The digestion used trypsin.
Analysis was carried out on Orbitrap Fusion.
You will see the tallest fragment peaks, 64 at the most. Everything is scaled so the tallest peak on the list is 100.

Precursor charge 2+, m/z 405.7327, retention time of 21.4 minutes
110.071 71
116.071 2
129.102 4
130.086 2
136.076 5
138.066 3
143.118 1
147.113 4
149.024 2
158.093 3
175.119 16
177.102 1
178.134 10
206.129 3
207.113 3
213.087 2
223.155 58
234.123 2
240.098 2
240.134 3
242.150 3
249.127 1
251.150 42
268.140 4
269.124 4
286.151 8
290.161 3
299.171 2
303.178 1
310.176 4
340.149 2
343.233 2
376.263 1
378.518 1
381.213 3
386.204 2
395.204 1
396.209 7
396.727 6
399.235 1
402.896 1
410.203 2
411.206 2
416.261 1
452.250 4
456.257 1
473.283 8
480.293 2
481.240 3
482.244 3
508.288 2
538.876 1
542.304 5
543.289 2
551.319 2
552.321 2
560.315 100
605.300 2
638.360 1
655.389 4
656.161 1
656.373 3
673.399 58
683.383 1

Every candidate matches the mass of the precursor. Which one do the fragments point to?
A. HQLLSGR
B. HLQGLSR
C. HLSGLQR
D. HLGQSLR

Choice C, HLSGLQR. How many b and y ions does each candidate match? 3 for A, 4 for B, 9 for C and 4 for D.

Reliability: firm
Fragment ions: y1 = 175.119, y2 = 303.178, y3 = 416.261, y4 = 473.283, y5 = 560.315, y6 = 673.399, b2 = 251.150, b4 = 395.204, b5 = 508.288, y1-17 = 158.093, y2-17 = 286.151, y3-17 = 399.235, y4-17 = 456.257, y5-18 = 542.304, y5-17 = 543.289, y6-18 = 655.389, y6-17 = 656.373, a2 = 223.155, a5 = 480.293, prec-18(2+) = 396.727, int. LQ = 242.150, int. GLQ = 299.171, int. SGLQ = 386.204, imm. H = 110.071